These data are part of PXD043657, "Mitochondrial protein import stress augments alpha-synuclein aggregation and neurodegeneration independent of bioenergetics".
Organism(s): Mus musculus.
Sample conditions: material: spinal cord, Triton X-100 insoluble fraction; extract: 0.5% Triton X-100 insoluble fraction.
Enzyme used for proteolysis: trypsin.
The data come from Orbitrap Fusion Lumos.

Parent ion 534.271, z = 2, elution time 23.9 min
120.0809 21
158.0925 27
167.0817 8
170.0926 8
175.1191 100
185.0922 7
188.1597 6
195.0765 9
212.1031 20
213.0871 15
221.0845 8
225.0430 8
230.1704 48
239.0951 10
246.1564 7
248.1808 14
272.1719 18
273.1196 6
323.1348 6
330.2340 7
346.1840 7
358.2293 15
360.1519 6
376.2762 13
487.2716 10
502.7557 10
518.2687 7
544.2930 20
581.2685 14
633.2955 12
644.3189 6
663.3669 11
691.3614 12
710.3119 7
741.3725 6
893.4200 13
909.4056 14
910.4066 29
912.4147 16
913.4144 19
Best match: [+229.1629]-QEGFSDR
Estimated probability: 0.99
Mods: a TMT 6/10/11-plex tag on the N-terminus
Elemental formula: C42[13C]4H71N12[15N]O16
Share of listed intensity explained: 53%
Backbone bonds with an ion: 5 of 6
Protein: Apoptosis-inducing factor 3 (Aifm3, Q3TY86)
Residues: 215-221
Organism: Mus musculus
Measured neutral mass: 1066.527 Da
Assignments: 175.1191 y1, 230.1704 whole tag, 158.0925 y1-NH3, 120.0809 immonium F, 544.2930 b3, 358.2293 b1, 581.2685 y5, 893.4200 b6, 691.3614 b4, 663.3669 a4, 487.2716 b2, 330.2340 a1, 710.3119 y6, 360.1519 y3-NH3, 273.1196 y2-NH3